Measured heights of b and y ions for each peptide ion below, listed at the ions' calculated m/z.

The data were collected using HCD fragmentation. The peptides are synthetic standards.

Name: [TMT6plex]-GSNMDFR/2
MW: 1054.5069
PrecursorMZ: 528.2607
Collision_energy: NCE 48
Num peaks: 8
175.119 50 y1+
287.192 7 b1+
322.187 100 y2+
374.224 10 b2+
437.214 1 y3+
488.267 34 b3+
619.307 6 b4+
734.334 12 b5+

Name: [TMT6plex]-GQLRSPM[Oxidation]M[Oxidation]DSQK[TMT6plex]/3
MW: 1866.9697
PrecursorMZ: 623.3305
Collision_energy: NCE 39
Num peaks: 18
252.671 1 y2++
287.192 5 b1+
296.187 1 y3++
342.721 35 b4++
376.276 36 y1+
386.237 24 b5++
415.250 18 b2+
427.218 2 y5++
434.764 1 b6++
504.334 22 y2+
508.281 5 b7++
528.334 14 b3+
549.262 3 y7++
591.366 100 y3+
639.313 11 b9++
684.435 3 b4+
706.393 26 y4+
853.429 3 y5+

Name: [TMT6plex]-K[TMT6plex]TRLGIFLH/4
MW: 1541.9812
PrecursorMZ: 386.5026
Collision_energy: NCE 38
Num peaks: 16
156.077 100 y1+
269.161 7 y2+
282.197 5 b3+++
294.218 6 b1++
338.899 19 b5+++
344.742 5 b2++
376.594 15 b6+++
416.229 3 y3+
422.792 2 b3++
425.616 14 b7+++
463.311 3 b8+++
479.334 1 b4++
507.845 17 b5++
564.387 21 b6++
586.335 1 y5+
637.921 7 b7++

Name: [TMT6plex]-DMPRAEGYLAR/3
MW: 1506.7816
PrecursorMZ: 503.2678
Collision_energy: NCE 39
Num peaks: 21
175.119 82 y1+
246.156 11 y2+
345.197 72 b1+
359.240 13 y3+
365.199 20 b4++
400.718 2 b5++
465.239 13 b6++
468.257 2 y8++
476.238 51 b2+
493.750 25 b7++
516.783 15 y9++
522.303 8 y4+
573.290 5 b3+
575.282 58 b8++
579.325 47 y5+
582.303 100 y10++
631.824 36 b9++
667.342 19 b10++
708.367 16 y6+
779.405 26 y7+
1149.556 4 b8+

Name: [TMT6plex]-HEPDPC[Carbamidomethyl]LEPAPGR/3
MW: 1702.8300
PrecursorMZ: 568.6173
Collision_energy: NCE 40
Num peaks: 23
165.100 2 y3++
175.119 11 y1+
184.118 1 b1++
232.140 2 y2+
248.639 5 b2++
249.145 3 y5++
297.166 7 b3++
329.193 24 y3+
354.679 38 b4++
367.229 29 b1+
400.230 9 y4+
403.206 10 b5++
483.221 3 b6++
496.272 48 b2+
497.283 100 y5+
593.324 2 b3+
626.326 12 y6+
708.351 62 b4+
739.410 15 y7+
805.404 3 b5+
899.440 7 y8+
965.435 3 b6+
996.493 6 y9+

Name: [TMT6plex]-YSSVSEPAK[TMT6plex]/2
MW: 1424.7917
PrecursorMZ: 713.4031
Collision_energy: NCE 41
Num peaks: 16
376.276 35 y1+
393.234 26 b1+
447.313 7 y2+
480.266 20 b2+
544.366 100 y3+
567.298 36 b3+
666.366 22 b4+
673.408 11 y4+
753.398 26 b5+
760.440 25 y5+
859.509 6 y6+
882.441 36 b6+
946.541 5 y7+
979.493 5 b7+
1033.573 15 y8+
1050.531 4 b8+

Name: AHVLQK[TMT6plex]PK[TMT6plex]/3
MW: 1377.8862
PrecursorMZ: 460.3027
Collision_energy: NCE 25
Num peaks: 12
209.103 52 b2+
237.168 1 y2++
308.172 31 b3+
376.276 11 y1+
415.797 14 y3++
421.256 7 b4+
453.790 30 b6++
473.328 33 y2+
479.826 36 y4++
536.368 77 y5++
549.314 3 b5+
585.902 100 y6++

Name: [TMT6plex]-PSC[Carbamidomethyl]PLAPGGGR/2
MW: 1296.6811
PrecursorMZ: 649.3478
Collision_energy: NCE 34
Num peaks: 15
175.119 55 y1+
232.140 5 y2+
289.162 5 y3+
414.255 23 b2+
443.236 49 y5+
514.273 17 y6+
574.286 53 b3+
627.357 20 y7+
671.338 5 b4+
724.410 64 y8+
784.422 47 b5+
855.460 100 b6+
884.441 18 y9+
971.473 11 y10+
1123.577 17 b10+

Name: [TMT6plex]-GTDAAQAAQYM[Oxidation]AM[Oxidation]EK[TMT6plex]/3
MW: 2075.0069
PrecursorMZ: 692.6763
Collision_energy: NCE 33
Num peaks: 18
326.681 4 y3++
362.199 6 y4++
376.276 81 y1+
435.717 22 y5++
503.266 33 b3+
505.318 70 y2+
517.248 18 y6++
574.303 96 b4+
645.341 96 b5+
652.354 61 y3+
723.391 100 y4+
773.399 99 b6+
844.436 69 b7+
870.426 31 y5+
915.473 81 b8+
1033.490 25 y6+
1043.532 51 b9+
1161.548 6 y7+

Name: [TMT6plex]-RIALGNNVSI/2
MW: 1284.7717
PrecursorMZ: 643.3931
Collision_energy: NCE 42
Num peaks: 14
132.102 11 y1+
219.134 19 y2+
370.753 6 b5++
386.271 10 b1+
427.774 48 b6++
484.796 100 b7++
499.355 2 b2+
534.330 7 b8++
570.393 3 b3+
577.846 3 b9++
683.477 2 b4+
740.498 5 b5+
854.541 16 b6+
968.584 21 b7+

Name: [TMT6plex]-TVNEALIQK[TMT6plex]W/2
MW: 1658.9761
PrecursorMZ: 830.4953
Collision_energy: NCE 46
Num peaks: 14
331.218 60 b1+
430.286 28 b2+
544.329 41 b3+
562.355 22 y2+
673.372 100 b4+
690.414 14 y3+
744.409 92 b5+
803.498 8 y4+
857.493 42 b6+
916.582 3 y5+
970.577 9 b7+
987.619 5 y6+
1098.636 4 b8+
1116.661 2 y7+

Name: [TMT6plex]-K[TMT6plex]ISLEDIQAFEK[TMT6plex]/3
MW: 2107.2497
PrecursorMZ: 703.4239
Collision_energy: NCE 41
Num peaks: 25
294.218 6 b1++
350.760 5 b2++
376.276 20 y1+
394.276 16 b3++
450.818 5 b4++
505.318 17 y2+
515.339 11 b5++
572.853 100 b6++
587.428 7 b1+
629.395 10 b7++
652.387 20 y3+
693.424 12 b8++
700.512 3 b2+
723.424 20 y4+
728.942 2 b9++
787.544 4 b3+
851.482 7 y5+
900.628 1 b4+
964.567 4 y6+
1029.671 2 b5+
1079.593 1 y7+
1144.698 16 b6+
1208.636 1 y8+
1257.782 3 b7+
1385.840 1 b8+

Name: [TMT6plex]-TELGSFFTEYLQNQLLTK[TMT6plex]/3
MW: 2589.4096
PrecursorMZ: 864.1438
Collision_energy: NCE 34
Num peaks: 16
376.276 55 y1+
477.323 100 y2+
590.407 76 y3+
630.366 7 b4+
703.492 63 y4+
717.398 22 b5+
831.550 18 y5+
863.982 35 y12++
864.466 98 b6+
945.593 34 y6+
1011.535 34 b7+
1073.652 17 y7+
1112.583 17 b8+
1241.625 56 b9+
1404.688 28 b10+
1517.773 18 b11+